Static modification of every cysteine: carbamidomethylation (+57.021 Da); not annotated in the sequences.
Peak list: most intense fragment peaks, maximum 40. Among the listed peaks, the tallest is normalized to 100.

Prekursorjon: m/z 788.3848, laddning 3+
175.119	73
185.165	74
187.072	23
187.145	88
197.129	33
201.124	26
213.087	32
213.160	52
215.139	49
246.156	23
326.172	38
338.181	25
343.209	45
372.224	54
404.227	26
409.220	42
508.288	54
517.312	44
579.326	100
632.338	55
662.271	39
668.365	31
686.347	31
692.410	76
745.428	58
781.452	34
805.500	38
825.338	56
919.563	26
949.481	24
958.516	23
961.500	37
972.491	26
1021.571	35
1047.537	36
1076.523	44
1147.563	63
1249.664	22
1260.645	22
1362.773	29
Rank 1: LTELGMAQQMIADSEIDIAASR [very likely]
Mods: none; Elemental formula: C98H167N27O36S2; Explained intensity: 38%; Bond coverage: 11 of 21; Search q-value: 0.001; From protein: Acyl-CoA dehydrogenase (FRAAL4882, Q0RG66); Position in protein: 287-308; Observed mass: 2362.133 Da; Order not fixed by the main ion series: L1-T2, E3-Q9, S14-E15, A19-S21
Ion assignments: y1 at 175.119, a2 at 187.145, b2-H2O at 197.129, b2 at 215.139, b3-H2O at 326.172, y4 at 404.227, y5 at 517.312, y6 at 632.338, y7 at 745.428, y9 at 961.500, b9 at 972.491, y10 at 1076.523, y11 at 1147.563, y12 at 1260.645

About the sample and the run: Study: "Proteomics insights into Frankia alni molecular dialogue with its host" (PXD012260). The sample material stems from Frankia alni ACN14a. Recorded for this sample: strain: ACN14a. Protease used: trypsin. What were the spectra measured on? Q Exactive.